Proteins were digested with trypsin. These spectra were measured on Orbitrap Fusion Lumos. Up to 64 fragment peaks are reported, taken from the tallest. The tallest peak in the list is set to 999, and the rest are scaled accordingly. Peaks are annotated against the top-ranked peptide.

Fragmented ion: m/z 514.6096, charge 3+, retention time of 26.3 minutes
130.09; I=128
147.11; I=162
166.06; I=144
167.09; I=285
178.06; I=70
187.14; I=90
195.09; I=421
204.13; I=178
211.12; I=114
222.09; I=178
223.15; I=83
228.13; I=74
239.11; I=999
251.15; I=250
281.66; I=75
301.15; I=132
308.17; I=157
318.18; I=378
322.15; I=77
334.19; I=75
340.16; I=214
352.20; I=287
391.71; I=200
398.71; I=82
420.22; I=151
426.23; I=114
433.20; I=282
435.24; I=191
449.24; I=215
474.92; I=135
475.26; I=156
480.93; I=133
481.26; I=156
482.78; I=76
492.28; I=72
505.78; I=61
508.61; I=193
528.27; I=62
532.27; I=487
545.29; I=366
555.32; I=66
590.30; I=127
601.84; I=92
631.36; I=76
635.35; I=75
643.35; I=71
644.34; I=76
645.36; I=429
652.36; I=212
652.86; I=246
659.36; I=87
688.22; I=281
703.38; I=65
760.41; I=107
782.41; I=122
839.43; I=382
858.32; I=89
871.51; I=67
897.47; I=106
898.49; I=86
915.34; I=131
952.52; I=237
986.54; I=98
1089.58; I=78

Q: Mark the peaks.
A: 147.11 (y1 +K), 204.13 (y2 +G), 318.18 (y3 +N), 433.20 (y4 +D), 532.27 (y5 +V), 645.36 (y6 +I), 782.41 (y7 +H), 391.71 (y7^2+), 839.43 (y8 +G), 420.22 (y8^2+), 952.52 (y9 +L), 1089.58 (y10 +H), 545.29 (y10^2+), 601.84 (y11^2+ +L), 652.36 (y12^2+ +T), 480.93 (y13^3+ +H), 239.11 (b2 +TH), 340.16 (b3 +T), 590.30 (b5 +LH), 703.38 (b6 +L), 352.20 (b6^2+), 760.41 (b7 +G), 897.47 (b8 +H), 449.24 (b8^2+), 505.78 (b9^2+ +I), 555.32 (b10^2+ +V), 130.09 (y1-NH3), 301.15 (y3-NH3), 643.35 (y12-H2O^2+), 322.15 (b3-H2O), 435.24 (b4-H2O), 211.12 (a2), 508.61 (precursor-H2O^3+), 167.09 (int. GH-CO), 195.09 (int. GH), 223.15 (int. LH-CO), 251.15 (int. LH), 308.17 (int. HLG), 481.26 (y13^3+ isotope), 652.86 (y12^2+ isotope)

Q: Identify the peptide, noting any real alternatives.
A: THTLHLGHIVDNGK - confident, 99%